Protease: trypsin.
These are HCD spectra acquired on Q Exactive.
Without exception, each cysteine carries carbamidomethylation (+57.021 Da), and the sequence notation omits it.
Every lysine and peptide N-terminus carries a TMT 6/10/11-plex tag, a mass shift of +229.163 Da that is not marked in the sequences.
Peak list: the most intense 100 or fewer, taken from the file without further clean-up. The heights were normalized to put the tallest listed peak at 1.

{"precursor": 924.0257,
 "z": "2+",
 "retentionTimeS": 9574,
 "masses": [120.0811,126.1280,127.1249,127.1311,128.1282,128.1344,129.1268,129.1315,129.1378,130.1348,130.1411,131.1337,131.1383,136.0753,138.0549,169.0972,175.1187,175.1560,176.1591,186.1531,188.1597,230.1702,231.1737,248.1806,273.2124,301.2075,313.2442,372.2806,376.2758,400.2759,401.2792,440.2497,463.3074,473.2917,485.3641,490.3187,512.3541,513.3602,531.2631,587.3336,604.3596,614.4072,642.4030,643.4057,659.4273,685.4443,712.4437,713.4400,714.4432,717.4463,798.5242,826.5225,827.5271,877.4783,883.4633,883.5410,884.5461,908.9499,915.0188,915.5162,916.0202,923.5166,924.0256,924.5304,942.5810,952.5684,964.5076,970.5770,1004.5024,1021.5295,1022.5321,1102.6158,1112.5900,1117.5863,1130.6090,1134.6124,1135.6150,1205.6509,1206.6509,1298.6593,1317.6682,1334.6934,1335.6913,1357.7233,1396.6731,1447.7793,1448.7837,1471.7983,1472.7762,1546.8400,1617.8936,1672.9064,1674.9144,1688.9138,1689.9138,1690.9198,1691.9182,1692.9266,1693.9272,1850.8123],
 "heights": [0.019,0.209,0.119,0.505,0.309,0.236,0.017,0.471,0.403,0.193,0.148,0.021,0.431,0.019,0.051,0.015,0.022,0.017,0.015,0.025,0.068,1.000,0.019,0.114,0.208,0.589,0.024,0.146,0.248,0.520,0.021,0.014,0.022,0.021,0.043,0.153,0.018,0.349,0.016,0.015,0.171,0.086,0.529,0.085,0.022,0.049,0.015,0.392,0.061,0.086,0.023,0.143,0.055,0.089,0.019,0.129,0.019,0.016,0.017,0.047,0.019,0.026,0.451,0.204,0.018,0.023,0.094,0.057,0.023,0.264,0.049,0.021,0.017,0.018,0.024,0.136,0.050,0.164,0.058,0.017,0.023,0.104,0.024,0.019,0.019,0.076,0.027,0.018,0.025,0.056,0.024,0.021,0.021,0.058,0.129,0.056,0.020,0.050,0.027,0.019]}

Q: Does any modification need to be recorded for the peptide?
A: None.

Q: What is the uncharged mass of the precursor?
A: 1846.037 Da. Working: subtract the proton mass 1.00728 from the m/z, then multiply by 2.

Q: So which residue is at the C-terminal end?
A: Lysine, K.

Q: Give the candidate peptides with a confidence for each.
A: AVLEALGSCLNNK
Estimated confidence: 0.99

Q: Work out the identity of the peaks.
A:
126.1280	tag reporter
127.1249	tag reporter
127.1311	tag reporter
128.1282	tag reporter
128.1344	tag reporter
129.1268	tag reporter
129.1315	tag reporter
129.1378	tag reporter
130.1348	tag reporter
130.1411	tag reporter
131.1337	tag reporter
131.1383	tag reporter
230.1702	whole tag
231.1737	whole tag iso1
273.2124	a1
301.2075	b1
372.2806	a2
376.2758	y1
400.2759	b2
401.2792	b2 iso1
473.2917	y2-NH3
485.3641	a3
490.3187	y2
513.3602	b3
587.3336	y3-NH3
604.3596	y3
614.4072	a4
642.4030	b4
643.4057	b4 iso1
685.4443	a5
713.4400	b5
714.4432	b5 iso1
717.4463	y4
798.5242	a6
826.5225	b6
827.5271	b6 iso1
877.4783	y5
883.5410	b7
884.5461	b7 iso1
915.0188	precursor-H2O 2+
915.5162	precursor-NH3 2+
916.0202	precursor-NH3 2+ iso1
924.0256	precursor 2+
924.5304	precursor 2+ iso1
942.5810	a8
952.5684	b8-H2O
964.5076	y6
970.5770	b8
1004.5024	y7-NH3
1021.5295	y7
1022.5321	y7 iso1
1102.6158	a9
1112.5900	b9-H2O
1117.5863	y8-NH3
1130.6090	b9
1134.6124	y8
1135.6150	y8 iso1
1205.6509	y9
1206.6509	y9 iso1
1317.6682	y10-NH3
1334.6934	y10
1335.6913	y10 iso1
1357.7233	b11
1447.7793	y11
1448.7837	y11 iso1
1546.8400	y12